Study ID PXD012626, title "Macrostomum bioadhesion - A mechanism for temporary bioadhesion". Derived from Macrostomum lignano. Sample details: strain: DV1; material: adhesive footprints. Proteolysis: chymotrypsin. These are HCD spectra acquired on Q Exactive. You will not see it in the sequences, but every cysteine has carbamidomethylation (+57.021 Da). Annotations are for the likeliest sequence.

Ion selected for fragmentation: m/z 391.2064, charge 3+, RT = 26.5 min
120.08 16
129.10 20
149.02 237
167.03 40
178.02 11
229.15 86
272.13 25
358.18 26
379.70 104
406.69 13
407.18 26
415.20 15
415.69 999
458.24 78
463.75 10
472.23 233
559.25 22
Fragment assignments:
- b7 2+, 415.69
- b8 2+, 472.23
- y2, 229.15
- b7-NH3 2+, 407.18
- b6 2+, 358.18
- b2, 272.13
- b5, 559.25
- b7-H2O 2+, 406.69
Possible sequences:
  RDTGERDLPL (confident)
Chemical formula: C48H82N16O18; Share of listed intensity explained: 73%; Bond coverage: 5 of 9; Precursor neutral mass: 1170.597 Da; Order taken from the database: R1-D2, T3-E5, P9-L10